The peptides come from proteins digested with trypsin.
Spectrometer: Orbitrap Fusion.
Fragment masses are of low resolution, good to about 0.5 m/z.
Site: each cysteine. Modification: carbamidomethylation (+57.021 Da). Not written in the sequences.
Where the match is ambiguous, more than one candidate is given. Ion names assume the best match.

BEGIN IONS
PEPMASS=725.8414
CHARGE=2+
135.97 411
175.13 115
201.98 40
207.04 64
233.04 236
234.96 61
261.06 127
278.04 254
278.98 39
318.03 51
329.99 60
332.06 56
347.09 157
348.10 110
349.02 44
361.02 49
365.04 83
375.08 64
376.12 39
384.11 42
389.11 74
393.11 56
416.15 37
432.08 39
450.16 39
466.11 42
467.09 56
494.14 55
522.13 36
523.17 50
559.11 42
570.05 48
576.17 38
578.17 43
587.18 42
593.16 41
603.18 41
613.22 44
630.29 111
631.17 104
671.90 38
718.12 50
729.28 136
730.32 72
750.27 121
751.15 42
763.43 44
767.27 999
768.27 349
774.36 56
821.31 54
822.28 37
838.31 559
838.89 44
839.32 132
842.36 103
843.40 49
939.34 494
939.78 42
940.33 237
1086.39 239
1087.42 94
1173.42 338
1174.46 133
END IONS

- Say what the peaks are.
  y1 +R at 175.13, y3 +FA at 393.11, y6 +PYN at 767.27, y6^2+ at 384.11, y7 +A at 838.31, y8 +T at 939.34, y9 +F at 1086.39, y10 +S at 1173.42, y10^2+ at 587.18, b2 +YN at 278.04, b3 +S at 365.04, b5 +FT at 613.22, y3-H2O at 375.08, y6-NH3 at 750.27, y7-NH3 at 821.31, b2-NH3 at 261.06, b3-H2O at 347.09, b4-H2O at 494.14, y6-NH3 M+1 at 751.15, y6 M+1 at 768.27, y9 M+1 at 1087.42, y10 M+1 at 1174.46

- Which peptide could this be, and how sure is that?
  #1 YNSFTAPYNFAR, 99%